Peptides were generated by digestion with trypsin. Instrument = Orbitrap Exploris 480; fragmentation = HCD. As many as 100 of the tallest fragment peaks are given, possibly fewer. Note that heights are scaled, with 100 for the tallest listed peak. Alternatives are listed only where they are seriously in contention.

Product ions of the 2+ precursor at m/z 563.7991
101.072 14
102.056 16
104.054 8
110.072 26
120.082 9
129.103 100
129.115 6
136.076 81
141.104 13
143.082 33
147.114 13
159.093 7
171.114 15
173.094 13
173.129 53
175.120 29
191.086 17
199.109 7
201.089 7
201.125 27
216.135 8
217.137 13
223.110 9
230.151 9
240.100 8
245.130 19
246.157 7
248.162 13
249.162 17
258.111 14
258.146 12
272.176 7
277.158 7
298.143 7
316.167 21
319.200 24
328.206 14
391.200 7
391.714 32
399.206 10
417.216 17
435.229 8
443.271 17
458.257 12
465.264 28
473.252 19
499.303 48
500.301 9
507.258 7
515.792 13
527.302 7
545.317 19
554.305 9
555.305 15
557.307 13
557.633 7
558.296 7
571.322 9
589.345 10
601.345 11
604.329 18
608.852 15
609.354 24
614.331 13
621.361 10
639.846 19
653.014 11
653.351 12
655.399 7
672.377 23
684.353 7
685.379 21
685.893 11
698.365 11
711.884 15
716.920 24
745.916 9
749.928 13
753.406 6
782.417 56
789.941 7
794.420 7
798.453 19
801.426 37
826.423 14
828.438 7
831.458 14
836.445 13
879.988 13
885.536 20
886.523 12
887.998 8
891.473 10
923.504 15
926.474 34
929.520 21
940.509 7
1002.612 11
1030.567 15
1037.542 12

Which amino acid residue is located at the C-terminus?
Arginine, i.e. R.

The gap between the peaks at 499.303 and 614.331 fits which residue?
The separation is 115.028, consistent with aspartate (D) at residue mass 115.027.

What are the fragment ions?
{"175.120": "y1 +R", "499.303": "y4 +PLN", "614.331": "y5 +D", "782.417": "y7 +PA", "391.714": "y7^2+", "435.229": "y8^2+ +S", "926.474": "y9 +G", "201.125": "b2 +SL", "258.146": "b3 +G", "173.129": "a2", "230.151": "a3", "129.115": "imm R"}

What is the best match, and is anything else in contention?
SLGSPADPLNR, very strong, 99%

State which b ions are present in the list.
b2 and b3.

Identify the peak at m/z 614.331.
The ion y5 gives the peak at m/z 614.331; it corresponds to the last 5 residues (DPLNR), charge 1+.

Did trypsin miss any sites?
No site was missed.

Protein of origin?
Cytochrome b6 (DEACI_0393, A0A8S0X3C9), residues 259 to 269.